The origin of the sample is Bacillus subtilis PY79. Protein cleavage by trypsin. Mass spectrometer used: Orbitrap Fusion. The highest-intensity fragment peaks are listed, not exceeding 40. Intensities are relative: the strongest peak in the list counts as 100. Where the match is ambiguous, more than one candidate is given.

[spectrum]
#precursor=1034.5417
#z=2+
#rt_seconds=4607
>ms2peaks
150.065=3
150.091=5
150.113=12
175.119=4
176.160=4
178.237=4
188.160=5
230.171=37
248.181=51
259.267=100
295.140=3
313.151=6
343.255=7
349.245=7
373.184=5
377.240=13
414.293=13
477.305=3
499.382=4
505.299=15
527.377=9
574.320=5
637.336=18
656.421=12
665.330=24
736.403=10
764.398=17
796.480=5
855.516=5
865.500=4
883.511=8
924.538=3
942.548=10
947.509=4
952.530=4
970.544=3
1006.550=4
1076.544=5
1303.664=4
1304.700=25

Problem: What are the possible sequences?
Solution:
1) (tmt)-FQC(cam)VPSQINYVINTR (0.99)

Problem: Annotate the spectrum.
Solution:
175.119 → y1
1304.700 → y11
377.240 → b1
505.299 → b2
665.330 → b3
764.398 → b4
1076.544 → b7
1303.664 → b9
373.184 → y3-NH3
349.245 → a1
477.305 → a2
637.336 → a3
736.403 → a4
295.140 → internal PSQ-H2O
313.151 → internal PSQ
230.171 → whole tag

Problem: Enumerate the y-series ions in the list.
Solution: y1 and y11.

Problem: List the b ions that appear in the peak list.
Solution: b1, b2, b3, b4, b7 and b9.

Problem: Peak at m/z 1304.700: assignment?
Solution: The peak at m/z 1304.700 belongs to y11, i.e. the last 11 residues (PSQINYVINTR), charge 1+.